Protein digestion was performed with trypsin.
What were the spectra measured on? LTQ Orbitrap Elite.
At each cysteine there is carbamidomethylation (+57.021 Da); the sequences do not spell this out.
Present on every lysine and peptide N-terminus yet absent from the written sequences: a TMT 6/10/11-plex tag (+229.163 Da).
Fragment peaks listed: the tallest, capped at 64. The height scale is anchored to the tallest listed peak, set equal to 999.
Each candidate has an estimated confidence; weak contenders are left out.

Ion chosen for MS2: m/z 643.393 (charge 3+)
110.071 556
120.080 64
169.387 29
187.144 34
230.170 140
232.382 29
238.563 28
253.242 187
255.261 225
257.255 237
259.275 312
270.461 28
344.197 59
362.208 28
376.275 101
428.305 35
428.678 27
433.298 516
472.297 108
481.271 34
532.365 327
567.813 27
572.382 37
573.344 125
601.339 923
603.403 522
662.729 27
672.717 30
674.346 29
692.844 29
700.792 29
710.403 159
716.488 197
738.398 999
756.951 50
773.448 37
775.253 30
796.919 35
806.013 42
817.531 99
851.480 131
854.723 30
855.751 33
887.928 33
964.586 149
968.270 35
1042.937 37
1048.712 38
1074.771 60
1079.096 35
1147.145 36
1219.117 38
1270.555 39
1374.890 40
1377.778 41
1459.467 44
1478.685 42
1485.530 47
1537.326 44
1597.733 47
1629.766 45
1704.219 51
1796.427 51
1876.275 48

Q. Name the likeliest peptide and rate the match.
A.
* IEEHILFTIAVGK: 0.99

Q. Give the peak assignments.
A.
110.071: immonium H
120.080: immonium F
230.170: intact tag
344.197: LFT-H2O internal
362.208: LFT internal
376.275: y1
433.298: y2
472.297: b2
532.365: y3
573.344: a3
601.339: b3
603.403: y4
710.403: a4
716.488: y5
738.398: b4
817.531: y6
851.480: b5
964.586: parent++